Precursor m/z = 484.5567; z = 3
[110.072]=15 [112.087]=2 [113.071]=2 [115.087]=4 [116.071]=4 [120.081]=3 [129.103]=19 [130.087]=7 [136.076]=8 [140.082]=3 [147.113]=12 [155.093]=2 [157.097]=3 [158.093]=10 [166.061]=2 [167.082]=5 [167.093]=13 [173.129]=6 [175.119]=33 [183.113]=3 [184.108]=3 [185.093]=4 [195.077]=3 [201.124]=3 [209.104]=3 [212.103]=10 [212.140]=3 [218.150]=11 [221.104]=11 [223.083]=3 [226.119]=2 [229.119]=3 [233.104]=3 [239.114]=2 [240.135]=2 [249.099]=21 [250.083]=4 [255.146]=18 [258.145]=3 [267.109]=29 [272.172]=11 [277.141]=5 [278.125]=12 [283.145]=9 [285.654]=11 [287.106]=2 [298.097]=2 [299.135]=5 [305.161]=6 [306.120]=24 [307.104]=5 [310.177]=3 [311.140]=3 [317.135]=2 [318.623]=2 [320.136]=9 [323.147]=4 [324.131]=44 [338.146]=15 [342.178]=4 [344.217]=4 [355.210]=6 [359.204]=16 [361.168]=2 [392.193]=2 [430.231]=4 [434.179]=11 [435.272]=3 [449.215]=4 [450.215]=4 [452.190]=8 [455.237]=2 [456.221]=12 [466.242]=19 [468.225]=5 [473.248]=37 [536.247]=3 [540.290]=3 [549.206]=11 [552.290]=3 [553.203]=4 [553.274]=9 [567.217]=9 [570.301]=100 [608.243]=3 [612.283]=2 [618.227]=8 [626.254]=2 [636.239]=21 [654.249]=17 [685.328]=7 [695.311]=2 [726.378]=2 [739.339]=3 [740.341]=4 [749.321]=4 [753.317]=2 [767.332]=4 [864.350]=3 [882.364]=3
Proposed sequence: (cam)-EHQDSLDPNSPR
Probability correct: 60%
Next best: EH(cam)QDSLDPNSPR - 15%
Marked peaks (best match): 110.072 (imm. H) | 112.087 (imm. R-NH3) | 157.097 (int. SP-CO) | 158.093 (y1-NH3) | 167.082 (int. SP-H2O) | 173.129 (int. SL-CO) | 175.119 (y1) | 183.113 (int. SL-H2O) | 184.108 (int. PN-CO) | 185.093 (int. SP) | 201.124 (int. SL) | 212.103 (int. PN) | 229.119 (int. LD) | 255.146 (y2-NH3) | 272.172 (y2) | 277.141 (y5-NH3 2+) | 285.654 (y5 2+) | 299.135 (int. PNS) | 306.120 (b2-H2O) | 318.623 (b5-H2O 2+) | 324.131 (b2) | 342.178 (y3-NH3) | 359.204 (y3) | 434.179 (b3-H2O) | 452.190 (b3) | 455.237 (y4-H2O) | 456.221 (y4-NH3) | 473.248 (y4) | 549.206 (b4-H2O) | 552.290 (y5-H2O) | 553.274 (y5-NH3) | 567.217 (b4) | 570.301 (y5) | 626.254 (a5) | 636.239 (b5-H2O) | 654.249 (b5) | 685.328 (y6) | 739.339 (a6) | 749.321 (b6-H2O) | 767.332 (b6) | 864.350 (b7-H2O) | 882.364 (b7)

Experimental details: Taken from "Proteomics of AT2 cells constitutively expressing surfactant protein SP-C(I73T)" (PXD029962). The origin of the sample is Mus musculus. Experimental condition: strain: C57BL/6J; material: isolated lung alveolar type 2 cells; genotype: Sftpc I73T knock-in (I73T/CreERT). Digestion was done with trypsin. Fragment spectra were generated by HCD and measured on Q Exactive HF.